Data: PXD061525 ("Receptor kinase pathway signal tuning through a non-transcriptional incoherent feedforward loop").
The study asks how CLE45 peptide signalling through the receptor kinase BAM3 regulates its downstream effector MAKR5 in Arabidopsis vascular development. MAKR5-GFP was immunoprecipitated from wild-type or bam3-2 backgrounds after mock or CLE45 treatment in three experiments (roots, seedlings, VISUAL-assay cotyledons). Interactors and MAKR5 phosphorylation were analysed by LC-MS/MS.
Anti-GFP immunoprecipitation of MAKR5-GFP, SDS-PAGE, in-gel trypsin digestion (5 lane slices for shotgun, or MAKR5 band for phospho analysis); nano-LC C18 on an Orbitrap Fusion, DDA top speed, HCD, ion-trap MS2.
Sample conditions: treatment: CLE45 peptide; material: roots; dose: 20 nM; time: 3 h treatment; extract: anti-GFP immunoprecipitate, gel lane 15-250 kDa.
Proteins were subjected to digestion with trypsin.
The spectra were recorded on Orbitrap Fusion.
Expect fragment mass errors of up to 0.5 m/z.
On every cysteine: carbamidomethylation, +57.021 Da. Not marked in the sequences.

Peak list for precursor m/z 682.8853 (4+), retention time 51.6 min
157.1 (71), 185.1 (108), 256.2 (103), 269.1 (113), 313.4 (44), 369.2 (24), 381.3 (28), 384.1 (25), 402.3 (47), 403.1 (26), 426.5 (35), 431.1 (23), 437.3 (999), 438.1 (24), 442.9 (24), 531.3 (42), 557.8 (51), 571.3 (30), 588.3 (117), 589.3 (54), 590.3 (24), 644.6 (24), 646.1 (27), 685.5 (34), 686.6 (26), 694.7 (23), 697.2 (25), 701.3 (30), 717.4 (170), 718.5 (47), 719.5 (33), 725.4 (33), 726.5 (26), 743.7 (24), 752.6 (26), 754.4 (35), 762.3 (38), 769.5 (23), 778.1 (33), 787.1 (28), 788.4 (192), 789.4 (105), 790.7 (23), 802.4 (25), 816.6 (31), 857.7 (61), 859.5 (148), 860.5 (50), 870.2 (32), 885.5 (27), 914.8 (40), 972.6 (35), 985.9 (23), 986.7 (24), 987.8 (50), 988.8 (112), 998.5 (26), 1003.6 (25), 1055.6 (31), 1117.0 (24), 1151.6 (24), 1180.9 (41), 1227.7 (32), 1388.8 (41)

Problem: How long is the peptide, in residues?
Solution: It has 28 residues.

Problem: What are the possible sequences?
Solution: ALALGASGIFIGRPVVFSLAAEGEAGVR
Confidence: 0.99

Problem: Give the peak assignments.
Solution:
402.3: y4
531.3: y5
588.3: y6
717.4: y7
788.4: y8
859.5: y9
972.6: y10
914.8: y18^2
185.1: b2
256.2: b3
369.2: b4
1227.7: b13
571.3: y6-17
986.7: a11
589.3: y6 M+1
718.5: y7 M+1
789.4: y8 M+1
860.5: y9 M+1

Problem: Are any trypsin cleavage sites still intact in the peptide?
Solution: No, none.

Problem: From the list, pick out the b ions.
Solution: b2, b3, b4 and b13.